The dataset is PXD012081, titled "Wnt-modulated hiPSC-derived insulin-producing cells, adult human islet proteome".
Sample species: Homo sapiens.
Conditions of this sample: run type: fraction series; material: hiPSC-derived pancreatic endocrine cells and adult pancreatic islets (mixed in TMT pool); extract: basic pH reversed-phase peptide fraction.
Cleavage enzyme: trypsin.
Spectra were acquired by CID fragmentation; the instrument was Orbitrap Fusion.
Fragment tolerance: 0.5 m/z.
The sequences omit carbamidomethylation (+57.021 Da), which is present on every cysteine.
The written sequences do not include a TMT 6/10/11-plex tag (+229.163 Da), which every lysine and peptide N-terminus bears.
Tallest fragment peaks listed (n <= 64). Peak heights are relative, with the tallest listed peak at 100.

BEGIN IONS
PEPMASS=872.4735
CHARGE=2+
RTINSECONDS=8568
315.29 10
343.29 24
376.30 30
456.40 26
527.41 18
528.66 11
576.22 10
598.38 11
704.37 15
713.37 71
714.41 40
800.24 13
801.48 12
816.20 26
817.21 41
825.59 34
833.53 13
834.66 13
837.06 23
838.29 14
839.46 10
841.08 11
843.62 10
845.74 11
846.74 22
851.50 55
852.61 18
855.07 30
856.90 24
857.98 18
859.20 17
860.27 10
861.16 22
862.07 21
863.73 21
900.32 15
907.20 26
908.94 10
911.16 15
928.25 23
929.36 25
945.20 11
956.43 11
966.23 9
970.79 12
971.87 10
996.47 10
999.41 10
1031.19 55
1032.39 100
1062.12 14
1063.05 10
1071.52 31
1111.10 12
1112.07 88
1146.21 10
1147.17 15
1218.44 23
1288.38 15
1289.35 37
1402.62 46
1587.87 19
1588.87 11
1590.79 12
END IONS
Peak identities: y7 (816.20) | y9 +SQ (1031.19) | y10 +D (1146.21) | y12 +AA (1288.38) | b1 +L (343.29) | b2 +L (456.40) | b3 +A (527.41) | b4 +A (598.38) | b5 +D (713.37) | b6 +S (800.24) | b7 +Q (928.25) | a1 (315.29) | b5 isotope (714.41)
Proposed peptide: LLAADSQPWGGPFR, probability 0.99
Formula: C78[13C]4H123N20[15N]O21 | Theoretical neutral mass: 1742.9307 Da | Bonds covered: 7 of 13 | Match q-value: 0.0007 | Measured neutral mass: 1742.932 Da | Order not shown by the fragments: P8-R14